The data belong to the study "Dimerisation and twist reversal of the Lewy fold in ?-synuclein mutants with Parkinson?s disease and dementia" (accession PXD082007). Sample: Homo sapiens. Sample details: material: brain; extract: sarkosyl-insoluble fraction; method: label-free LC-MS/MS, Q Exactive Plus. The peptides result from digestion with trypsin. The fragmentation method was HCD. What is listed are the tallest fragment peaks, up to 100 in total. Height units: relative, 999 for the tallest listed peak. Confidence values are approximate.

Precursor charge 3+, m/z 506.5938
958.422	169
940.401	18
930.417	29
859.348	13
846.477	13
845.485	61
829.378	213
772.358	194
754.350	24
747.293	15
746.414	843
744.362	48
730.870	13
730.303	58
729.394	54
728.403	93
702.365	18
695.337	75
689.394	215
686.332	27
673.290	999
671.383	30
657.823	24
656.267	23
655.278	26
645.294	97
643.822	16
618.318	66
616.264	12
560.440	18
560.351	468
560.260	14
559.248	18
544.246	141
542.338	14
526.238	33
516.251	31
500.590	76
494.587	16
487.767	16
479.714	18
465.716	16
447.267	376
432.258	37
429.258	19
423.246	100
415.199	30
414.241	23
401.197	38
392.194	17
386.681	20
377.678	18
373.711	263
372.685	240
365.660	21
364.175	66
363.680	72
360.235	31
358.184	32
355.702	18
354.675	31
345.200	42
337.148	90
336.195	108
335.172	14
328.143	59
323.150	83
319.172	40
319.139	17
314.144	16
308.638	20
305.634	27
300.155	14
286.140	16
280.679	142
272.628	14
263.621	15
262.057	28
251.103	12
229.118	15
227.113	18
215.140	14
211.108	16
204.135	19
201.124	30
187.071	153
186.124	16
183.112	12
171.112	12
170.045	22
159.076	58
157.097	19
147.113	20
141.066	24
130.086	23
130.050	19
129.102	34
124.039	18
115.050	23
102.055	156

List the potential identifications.
1. GGSRGEEVGELSRGK 99%

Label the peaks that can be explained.
102.055: Imm-E | 115.050: b2 | 129.102: y1-H2O | 130.086: y1-NH3 | 147.113: y1 | 157.097: internal-VG | 159.076: internal-GE-CO | 183.112: internal-LS-H2O | 186.124: y2-H2O | 187.071: internal-GE | 201.124: internal-LS | 204.135: y2 | 211.108: internal-EV-H2O | 229.118: internal-EV | 263.621: b6-H2O²⁺ | 272.628: b6²⁺ | 280.679: y5²⁺ | 286.140: internal-EVG | 300.155: internal-GEL | 328.143: b7-H2O²⁺ | 336.195: y6-H2O²⁺ | 337.148: b7²⁺ | 345.200: y6²⁺ | 358.184: b4 | 360.235: y3 | 373.711: y7²⁺ | 377.678: b8-H2O²⁺ | 386.681: b8²⁺ | 414.241: y8-H2O²⁺ | 423.246: y8²⁺ | 429.258: y4-H2O | 447.267: y4 | 479.714: b10²⁺ | 487.767: y9²⁺ | 500.590: parent-H2O³⁺ | 516.251: a6 | 526.238: b6-H2O | 542.338: y5-H2O | 544.246: b6 | 560.351: y5 | 645.294: a7 | 655.278: b7-H2O | 656.267: b7-NH3 | 657.823: b13²⁺ | 671.383: y6-H2O | 673.290: b7 | 686.332: b14²⁺ | 689.394: y6 | 702.365: y13²⁺ | 728.403: y7-H2O | 729.394: y7-NH3 | 730.870: y14²⁺ | 744.362: a8 | 746.414: y7 | 754.350: b8-H2O | 772.358: b8 | 829.378: b9 | 845.485: y8 | 958.422: b10

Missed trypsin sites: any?
2: after R4 and R13.

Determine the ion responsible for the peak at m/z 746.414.
Ion y7 is the peak at m/z 746.414: the last 7 residues (GELSRGK), charge 1+.

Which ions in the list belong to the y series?
y1, y2, y3, y4, y5, y6, y7, y8, y9, y13 and y14.